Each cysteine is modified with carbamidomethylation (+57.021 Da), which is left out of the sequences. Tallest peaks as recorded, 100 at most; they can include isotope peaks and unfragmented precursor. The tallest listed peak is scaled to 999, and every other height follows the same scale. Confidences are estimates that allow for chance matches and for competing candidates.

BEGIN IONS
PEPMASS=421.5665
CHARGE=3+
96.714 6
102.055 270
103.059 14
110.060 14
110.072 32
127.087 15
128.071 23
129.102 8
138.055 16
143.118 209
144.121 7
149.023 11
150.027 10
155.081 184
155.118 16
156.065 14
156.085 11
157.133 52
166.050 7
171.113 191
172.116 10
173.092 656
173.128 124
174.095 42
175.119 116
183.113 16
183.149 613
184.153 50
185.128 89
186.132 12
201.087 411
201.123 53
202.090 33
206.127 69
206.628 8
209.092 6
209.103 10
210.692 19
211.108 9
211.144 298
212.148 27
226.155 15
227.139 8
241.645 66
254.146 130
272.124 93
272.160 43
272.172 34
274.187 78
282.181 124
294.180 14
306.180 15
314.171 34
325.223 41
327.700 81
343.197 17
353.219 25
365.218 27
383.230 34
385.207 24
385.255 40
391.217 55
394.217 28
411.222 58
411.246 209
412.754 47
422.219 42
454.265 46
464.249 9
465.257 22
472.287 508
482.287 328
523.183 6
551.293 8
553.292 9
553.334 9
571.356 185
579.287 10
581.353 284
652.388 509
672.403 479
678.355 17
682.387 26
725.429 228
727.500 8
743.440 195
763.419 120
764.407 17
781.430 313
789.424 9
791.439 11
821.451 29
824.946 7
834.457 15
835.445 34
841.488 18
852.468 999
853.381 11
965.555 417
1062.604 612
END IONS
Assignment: AEPLAEAVAHVR
Assignment confidence: 99%
Next best: none
Modifications: none | Molecular formula: C55H91N17O17 | Monoisotopic mass: 1261.6779 Da | Precursor error: -0.2 ppm | Matched intensity: 72% | Bond coverage: 10 of 11 | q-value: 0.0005 | Protein's organism: Candidatus Nitrosocaldus | Order taken from the database: A1-E2
Fragment assignments: 175.119 = y1 | 274.187 = y2 | 411.246 = y3 | 206.127 = y3^2 | 482.287 = y4 | 241.645 = y4^2 | 581.353 = y5 | 652.388 = y6 | 781.430 = y7 | 391.217 = y7^2 | 852.468 = y8 | 965.555 = y9 | 1062.604 = y10 | 201.087 = b2 | 411.222 = b4 | 394.217 = y3-NH3 | 465.257 = y4-NH3 | 763.419 = y7-H2O | 764.407 = y7-NH3 | 834.457 = y8-H2O | 835.445 = y8-NH3 | 464.249 = b5-H2O | 173.092 = a2 | 383.230 = a4 | 143.118 = int. AV-CO | 157.133 = int. LA-CO | 171.113 = int. AV | 183.149 = int. PL-CO | 185.128 = int. LA | 209.103 = int. AH | 211.144 = int. PL | 272.124 = int. AEA | 282.181 = int. PLA | 314.171 = int. LAE | 385.207 = int. LAEA | 102.055 = Imm-E | 110.072 = Imm-H | 103.059 = Imm-E isotope | 144.121 = int. AV-CO isotope | 172.116 = int. AV isotope | 174.095 = a2 isotope | 184.153 = int. PL-CO isotope | 186.132 = int. LA isotope | 202.090 = b2 isotope | 206.628 = y3^2 isotope | 212.148 = int. PL isotope

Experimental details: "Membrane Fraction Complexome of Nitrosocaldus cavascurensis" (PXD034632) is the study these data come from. Organism of origin: Candidatus Nitrosocaldus cavascurensis. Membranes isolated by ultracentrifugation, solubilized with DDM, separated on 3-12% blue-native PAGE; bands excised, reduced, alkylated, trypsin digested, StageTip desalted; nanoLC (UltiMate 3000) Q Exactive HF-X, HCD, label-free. Sample conditions: material: cell membrane fraction; medium: freshwater medium with 1 mM ammonium chloride and 1 mM pyruvate; setting: bioreactor batch culture at 68 °C, pH 7.0; extract: n-dodecyl-beta-D-maltoside solubilized membrane proteins, blue-native PAGE gel bands. Protease: trypsin. Multiply charged fragments may be listed at their singly charged m/z, since the data were charge-deconvoluted.